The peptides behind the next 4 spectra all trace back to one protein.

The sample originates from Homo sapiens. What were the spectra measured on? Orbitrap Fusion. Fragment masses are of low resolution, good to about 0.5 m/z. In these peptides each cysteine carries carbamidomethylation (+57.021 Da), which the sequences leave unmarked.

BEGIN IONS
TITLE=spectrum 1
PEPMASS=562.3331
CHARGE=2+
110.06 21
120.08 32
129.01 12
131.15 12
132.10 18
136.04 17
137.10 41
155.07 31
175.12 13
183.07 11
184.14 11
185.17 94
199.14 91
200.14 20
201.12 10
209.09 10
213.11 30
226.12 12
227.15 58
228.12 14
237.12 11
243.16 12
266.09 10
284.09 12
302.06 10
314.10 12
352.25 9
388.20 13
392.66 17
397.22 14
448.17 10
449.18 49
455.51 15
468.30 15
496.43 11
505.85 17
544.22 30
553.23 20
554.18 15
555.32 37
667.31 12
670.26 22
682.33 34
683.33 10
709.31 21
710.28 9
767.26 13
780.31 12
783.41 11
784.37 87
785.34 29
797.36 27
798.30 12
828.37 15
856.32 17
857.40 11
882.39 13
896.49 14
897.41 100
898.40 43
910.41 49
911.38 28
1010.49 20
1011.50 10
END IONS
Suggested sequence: ILINDAYK[+8.0142]R[+10.0083] (prob. 0.99)
Ions assigned: imm(Y) = 136.04, y1 = 185.17, a2 = 199.14, b2-H2O = 209.09, b2 = 227.15, y6++ = 392.66, y7++ = 449.18, y8++ = 505.85, precursor-H2O++ = 553.23, y4 = 555.32, y5 = 670.26, y6 = 784.37, y6 isotope = 785.34, y7 = 897.41, y7 isotope = 898.40, y8 = 1010.49, y8 isotope = 1011.50

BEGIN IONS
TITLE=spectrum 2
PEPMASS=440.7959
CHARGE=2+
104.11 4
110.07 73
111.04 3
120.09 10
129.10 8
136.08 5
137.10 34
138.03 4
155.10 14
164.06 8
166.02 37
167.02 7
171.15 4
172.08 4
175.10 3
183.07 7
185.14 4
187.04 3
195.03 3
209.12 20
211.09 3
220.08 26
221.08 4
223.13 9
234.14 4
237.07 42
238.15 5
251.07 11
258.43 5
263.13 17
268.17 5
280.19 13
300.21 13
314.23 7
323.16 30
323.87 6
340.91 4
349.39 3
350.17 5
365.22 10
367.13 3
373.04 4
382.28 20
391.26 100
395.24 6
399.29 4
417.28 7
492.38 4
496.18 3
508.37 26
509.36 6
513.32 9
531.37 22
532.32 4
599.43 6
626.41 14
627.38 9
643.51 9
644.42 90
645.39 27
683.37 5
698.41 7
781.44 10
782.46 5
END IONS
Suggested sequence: VHLR[+10.0083]PLK[+8.0142] (prob. 0.99)
Ions assigned: imm(H) = 110.07, y1-H2O = 137.10, y1 = 155.10, a2 = 209.12, b2-NH3 = 220.08, b2 = 237.07, y2-NH3 = 251.07, y2 = 268.17, y5++ = 323.16, b3 = 350.17, y3 = 365.22, y6++ = 391.26, y4-H2O = 513.32, y4 = 531.37, y4 isotope = 532.32, y5-H2O = 626.41, y5 = 644.42, y5 isotope = 645.39, a6 = 698.41, y6 = 781.44, y6 isotope = 782.46

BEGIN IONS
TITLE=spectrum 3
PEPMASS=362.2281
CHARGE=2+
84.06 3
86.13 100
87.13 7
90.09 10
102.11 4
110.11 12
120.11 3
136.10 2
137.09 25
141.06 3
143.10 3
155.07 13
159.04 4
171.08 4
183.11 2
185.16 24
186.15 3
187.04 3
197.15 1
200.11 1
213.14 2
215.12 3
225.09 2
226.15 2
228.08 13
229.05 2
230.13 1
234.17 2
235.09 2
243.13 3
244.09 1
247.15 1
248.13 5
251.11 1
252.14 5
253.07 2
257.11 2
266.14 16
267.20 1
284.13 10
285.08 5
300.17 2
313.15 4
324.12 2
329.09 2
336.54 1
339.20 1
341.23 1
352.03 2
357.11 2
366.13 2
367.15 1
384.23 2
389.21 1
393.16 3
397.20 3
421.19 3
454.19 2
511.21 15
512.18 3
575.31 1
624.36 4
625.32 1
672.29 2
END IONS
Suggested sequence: VIGGLEK[+8.0142] (prob. 0.99)
Ions assigned: imm(L/I) = 86.13, y1-H2O = 137.09, y1 = 155.07, a2 = 185.16, b2 = 213.14, y4++ = 228.08, b3-H2O = 252.14, y2-H2O = 266.14, y2 = 284.13, y3 = 397.20, y4 = 454.19, y5 = 511.21, y5 isotope = 512.18, y6 = 624.36, y6 isotope = 625.32

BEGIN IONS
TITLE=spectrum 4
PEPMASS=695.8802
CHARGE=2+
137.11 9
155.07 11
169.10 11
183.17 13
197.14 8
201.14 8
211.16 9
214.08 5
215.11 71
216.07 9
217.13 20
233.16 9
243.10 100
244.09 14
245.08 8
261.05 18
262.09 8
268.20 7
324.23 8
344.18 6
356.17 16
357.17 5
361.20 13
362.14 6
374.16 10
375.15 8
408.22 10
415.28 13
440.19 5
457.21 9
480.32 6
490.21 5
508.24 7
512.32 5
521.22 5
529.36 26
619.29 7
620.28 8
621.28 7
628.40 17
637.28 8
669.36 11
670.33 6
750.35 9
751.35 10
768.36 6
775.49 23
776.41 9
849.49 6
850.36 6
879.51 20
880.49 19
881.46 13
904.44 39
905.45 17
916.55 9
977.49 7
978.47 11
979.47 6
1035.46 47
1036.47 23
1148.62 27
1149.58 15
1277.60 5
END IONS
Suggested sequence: LEIMEFVNFLK[+8.0142] (prob. 0.99)
Ions assigned: y1-H2O = 137.11, y1 = 155.07, a2 = 215.11, b2 = 243.10, y2 = 268.20, b3 = 356.17, b3 isotope = 357.17, y3 = 415.28, y4-NH3 = 512.32, y4 = 529.36, y5 = 628.40, y6 = 775.49, y6 isotope = 776.41, y7 = 904.44, y7 isotope = 905.45, y8 = 1035.46, y8 isotope = 1036.47, y9 = 1148.62, y9 isotope = 1149.58, y10 = 1277.60

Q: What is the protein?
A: Mitochondrial inner membrane m-AAA protease component AFG3L2 (AFG3L2, Q9Y4W6).

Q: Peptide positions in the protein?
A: LEIMEFVNFLK (318-328), VHLRPLK (489-495), VIGGLEK (552-558), ILINDAYKR (703-711).

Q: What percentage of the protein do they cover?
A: Covered residues: 34/797 (4%).